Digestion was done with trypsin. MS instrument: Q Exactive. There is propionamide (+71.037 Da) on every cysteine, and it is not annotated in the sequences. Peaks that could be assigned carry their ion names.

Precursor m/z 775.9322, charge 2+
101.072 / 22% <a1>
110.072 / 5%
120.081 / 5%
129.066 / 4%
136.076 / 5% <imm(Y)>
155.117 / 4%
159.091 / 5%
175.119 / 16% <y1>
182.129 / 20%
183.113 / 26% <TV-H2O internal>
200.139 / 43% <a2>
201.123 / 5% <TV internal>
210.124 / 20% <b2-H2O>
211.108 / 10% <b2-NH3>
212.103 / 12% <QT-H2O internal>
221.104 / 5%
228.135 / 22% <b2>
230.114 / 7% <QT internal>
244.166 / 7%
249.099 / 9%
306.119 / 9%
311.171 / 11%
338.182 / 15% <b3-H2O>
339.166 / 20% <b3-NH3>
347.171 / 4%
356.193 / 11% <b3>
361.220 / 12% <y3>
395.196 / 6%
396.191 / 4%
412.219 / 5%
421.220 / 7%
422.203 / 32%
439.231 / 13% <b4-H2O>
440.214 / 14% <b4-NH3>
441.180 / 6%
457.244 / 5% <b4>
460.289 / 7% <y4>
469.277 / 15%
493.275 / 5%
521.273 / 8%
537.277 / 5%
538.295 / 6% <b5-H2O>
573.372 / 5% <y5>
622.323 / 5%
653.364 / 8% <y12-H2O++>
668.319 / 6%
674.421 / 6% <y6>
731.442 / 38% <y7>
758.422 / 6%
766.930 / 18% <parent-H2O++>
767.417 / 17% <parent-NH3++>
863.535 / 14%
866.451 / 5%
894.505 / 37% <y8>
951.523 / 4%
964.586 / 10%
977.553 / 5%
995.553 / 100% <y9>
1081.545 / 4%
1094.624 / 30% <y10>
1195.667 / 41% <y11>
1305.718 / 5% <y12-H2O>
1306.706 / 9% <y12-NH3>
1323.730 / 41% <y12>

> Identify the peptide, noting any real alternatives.
QVQTVTYGTLVSVR
Probability: 0.99

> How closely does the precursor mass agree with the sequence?
Expected m/z 775.9305; deviation +2.2 ppm.

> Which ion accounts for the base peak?
The ion observed at m/z 995.553 is y9. It represents the last 9 residues (TYGTLVSVR), charge 1+.